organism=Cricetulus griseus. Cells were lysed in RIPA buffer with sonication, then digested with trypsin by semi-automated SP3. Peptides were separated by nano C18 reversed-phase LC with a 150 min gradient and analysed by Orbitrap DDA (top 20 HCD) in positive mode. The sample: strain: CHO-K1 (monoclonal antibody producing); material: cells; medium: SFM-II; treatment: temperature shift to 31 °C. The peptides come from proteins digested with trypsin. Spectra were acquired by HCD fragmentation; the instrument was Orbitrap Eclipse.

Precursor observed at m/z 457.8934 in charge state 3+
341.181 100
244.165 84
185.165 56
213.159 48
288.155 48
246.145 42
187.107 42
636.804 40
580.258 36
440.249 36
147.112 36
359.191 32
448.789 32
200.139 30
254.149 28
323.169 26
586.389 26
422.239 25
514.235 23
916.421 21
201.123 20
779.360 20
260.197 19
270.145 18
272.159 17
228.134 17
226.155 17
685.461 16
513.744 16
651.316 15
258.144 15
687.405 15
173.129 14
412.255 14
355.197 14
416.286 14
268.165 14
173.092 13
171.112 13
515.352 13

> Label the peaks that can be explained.
147.112 → y1
244.165 → y2
187.107 → y3 2+
651.316 → y5
580.258 → y9 2+
636.804 → y10 2+
213.159 → b2
226.155 → y2-H2O
355.197 → y3-H2O
513.744 → y8-H2O 2+
514.235 → y8-NH3 2+
185.165 → a2

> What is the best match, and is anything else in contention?
- VLDQHQMFEPK (99%)

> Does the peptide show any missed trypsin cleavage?
No, none.

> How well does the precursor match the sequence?
The theoretical m/z is 457.8957, which gives an error of -5.0 ppm.

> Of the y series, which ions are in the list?
y1, y2, y3, y5, y9 and y10.

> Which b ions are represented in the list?
b2.